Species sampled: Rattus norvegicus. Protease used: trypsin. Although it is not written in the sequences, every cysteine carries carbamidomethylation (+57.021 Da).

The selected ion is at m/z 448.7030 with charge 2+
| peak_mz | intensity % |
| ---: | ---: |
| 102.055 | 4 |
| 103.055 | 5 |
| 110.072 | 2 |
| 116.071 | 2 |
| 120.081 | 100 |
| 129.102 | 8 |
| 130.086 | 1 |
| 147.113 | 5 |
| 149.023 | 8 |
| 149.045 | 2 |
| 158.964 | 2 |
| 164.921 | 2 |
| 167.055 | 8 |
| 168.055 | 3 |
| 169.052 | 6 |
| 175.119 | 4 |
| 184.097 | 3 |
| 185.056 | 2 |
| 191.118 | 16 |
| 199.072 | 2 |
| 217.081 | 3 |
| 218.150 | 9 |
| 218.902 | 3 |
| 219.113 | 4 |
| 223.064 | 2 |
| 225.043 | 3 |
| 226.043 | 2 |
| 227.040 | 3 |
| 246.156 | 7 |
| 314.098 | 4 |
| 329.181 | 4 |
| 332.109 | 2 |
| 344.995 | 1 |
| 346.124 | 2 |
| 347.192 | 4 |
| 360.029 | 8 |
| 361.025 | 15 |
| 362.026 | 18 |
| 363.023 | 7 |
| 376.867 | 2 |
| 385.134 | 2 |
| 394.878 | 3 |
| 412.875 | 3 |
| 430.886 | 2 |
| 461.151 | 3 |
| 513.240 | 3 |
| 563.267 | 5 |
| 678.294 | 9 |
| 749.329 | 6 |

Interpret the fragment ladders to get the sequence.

For precursor m/z 448.7030 and charge 2+: neutral mass 895.391 Da.

In the y series, reading runs from the C-terminus and begins at water plus a proton (19.018):
y1 147.113: +128.095 = K
y2 218.150: +71.037 = A
y3 347.192: +129.042 = E
y5 563.267: +216.075 = a gap consistent with D + T, or E + S
y6 678.294: +115.027 = D
y7 749.329: +71.035 = A
From the final y ion to the full peptide (MH+): 147.07 = F

Reading, N- to C-terminus: FAD<216.075>EAK (unresolved stretches are given as masses).

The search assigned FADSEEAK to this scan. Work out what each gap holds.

216.075: SE, 216.075 by calculation
Calculated mass 895.392 Da; observed 895.391 Da.

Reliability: high, 99%
What each peak is: 102.06 [immonium E], 120.08 [immonium F], 129.10 [y1-H2O], 130.09 [y1-NH3], 147.11 [y1], 191.12 [a2], 199.07 [internal SE-H2O], 217.08 [internal SE], 218.15 [y2], 219.11 [b2], 314.10 [internal DSE-H2O], 329.18 [y3-H2O], 332.11 [internal DSE], 346.12 [internal SEE], 347.19 [y3], 461.15 [internal DSEE], 563.27 [y5], 678.29 [y6], 749.33 [y7]